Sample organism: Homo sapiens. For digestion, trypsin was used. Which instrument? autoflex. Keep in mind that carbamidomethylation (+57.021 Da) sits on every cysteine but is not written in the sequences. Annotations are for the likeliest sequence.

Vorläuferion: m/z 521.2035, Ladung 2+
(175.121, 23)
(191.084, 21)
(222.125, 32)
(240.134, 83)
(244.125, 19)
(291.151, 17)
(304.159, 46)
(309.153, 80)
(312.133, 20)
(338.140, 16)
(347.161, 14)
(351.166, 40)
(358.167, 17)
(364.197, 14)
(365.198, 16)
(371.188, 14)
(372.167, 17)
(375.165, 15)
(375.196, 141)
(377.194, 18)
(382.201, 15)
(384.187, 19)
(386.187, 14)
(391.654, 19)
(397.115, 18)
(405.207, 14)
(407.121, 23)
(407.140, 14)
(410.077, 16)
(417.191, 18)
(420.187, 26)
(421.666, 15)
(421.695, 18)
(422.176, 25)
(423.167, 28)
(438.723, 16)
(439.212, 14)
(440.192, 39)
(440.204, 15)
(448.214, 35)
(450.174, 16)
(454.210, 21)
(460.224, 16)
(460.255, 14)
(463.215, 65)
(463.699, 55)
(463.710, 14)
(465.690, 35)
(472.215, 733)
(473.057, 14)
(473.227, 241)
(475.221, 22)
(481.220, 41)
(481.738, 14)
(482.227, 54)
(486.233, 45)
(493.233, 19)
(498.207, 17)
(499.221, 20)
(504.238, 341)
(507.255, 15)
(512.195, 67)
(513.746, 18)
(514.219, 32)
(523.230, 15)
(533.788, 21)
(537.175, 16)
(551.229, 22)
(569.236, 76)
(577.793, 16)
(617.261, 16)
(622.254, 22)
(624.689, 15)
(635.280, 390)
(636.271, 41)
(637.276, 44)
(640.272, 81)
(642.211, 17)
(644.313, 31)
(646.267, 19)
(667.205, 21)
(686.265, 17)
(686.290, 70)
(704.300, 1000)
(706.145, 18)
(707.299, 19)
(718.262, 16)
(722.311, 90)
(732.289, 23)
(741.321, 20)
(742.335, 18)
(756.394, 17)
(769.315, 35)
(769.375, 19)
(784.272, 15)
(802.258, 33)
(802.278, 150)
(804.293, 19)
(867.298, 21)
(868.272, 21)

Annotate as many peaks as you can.
* 704.300 = y6-H3PO4
* 472.215 = precursor-H3PO4 2+
* 635.280 = y5
* 504.238 = y4
* 802.278 = y6
* 375.196 = y3
* 240.134 = b2
* 640.272 = b6-H3PO4
* 309.153 = b3-H3PO4
* 569.236 = b5-H3PO4
* 512.195 = precursor-H2O 2+
* 304.159 = y2
* 486.233 = y4-H2O
* 440.192 = b4-H3PO4
* 465.690 = y7 2+
* 769.315 = b7-H3PO4
* 222.125 = b2-H2O
* 175.121 = y1
* 867.298 = b7
* 667.205 = b5
* 358.167 = y3-NH3
* 617.261 = y5-H2O
* 784.272 = y6-H2O
* 407.140 = b3

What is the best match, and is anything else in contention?
[Gln->pyro-Glu]-QKS[Phospho]MEAER (confidence 99%)

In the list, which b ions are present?
b2, b3, b5 and b7.

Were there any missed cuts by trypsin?
1; cleavage was missed after K2.

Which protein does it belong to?
Intersectin-1 (ITSN1, Q15811), residues 622 to 629.